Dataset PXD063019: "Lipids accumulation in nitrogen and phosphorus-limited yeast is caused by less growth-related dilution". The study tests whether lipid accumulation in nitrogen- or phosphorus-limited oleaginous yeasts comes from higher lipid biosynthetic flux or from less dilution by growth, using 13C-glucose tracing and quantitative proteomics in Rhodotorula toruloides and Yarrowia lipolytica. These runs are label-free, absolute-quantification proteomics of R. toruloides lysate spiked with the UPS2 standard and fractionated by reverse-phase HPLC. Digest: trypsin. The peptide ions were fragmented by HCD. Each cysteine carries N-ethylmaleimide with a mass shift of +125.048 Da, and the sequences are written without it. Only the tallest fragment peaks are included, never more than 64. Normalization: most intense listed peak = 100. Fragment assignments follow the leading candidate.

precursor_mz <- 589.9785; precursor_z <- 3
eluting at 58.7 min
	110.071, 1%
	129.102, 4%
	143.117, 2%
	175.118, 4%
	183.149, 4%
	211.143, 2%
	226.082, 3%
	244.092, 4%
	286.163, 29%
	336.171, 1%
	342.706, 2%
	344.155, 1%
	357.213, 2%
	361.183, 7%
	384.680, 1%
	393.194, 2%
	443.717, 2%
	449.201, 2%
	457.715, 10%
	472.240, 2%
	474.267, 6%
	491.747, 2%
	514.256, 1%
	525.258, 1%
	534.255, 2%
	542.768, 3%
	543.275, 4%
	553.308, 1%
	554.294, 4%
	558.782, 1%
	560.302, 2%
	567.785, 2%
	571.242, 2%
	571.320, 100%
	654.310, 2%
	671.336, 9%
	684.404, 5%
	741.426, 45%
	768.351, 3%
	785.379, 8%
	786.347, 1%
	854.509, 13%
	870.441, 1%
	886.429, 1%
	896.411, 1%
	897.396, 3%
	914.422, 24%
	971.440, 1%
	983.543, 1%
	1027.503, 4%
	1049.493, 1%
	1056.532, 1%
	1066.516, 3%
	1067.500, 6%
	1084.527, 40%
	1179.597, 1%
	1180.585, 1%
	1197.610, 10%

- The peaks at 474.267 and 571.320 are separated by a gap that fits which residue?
  It works out to 97.053, which fits proline (P) (residue mass 97.053).

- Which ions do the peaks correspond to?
  y1 175.118; internal-IP-CO 183.149; internal-IP 211.143; internal-NE-H2O 226.082; internal-NE 244.092; y5++ 286.163; b6++ 336.171; y6++ 342.706; y3-NH3 344.155; b3 357.213; y3 361.183; b7-NH3++ 384.680; b7++ 393.194; b8-NH3++ 449.201; b8++ 457.715; b4 472.240; y4 474.267; b9++ 514.256; b10-NH3++ 534.255; b10++ 542.768; b5 543.275; y5-H2O 553.308; y5-NH3 554.294; y5 571.320; b6-NH3 654.310; b6 671.336; y6 684.404; y7 741.426; b7-NH3 768.351; b7 785.379; y8 854.509; a8 886.429; b8-H2O 896.411; b8-NH3 897.396; b8 914.422; y9 983.543; b9 1027.503; a10 1056.532; b10-H2O 1066.516; b10-NH3 1067.500; b10 1084.527; b11-H2O 1179.597; b11-NH3 1180.585; b11 1197.610

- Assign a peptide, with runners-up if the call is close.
  KLDDAQNELGIPLGER (confidence 99%)

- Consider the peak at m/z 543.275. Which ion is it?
  m/z 543.275 is labelled b5, which refers to the first 5 residues (KLDDA), charge 1+.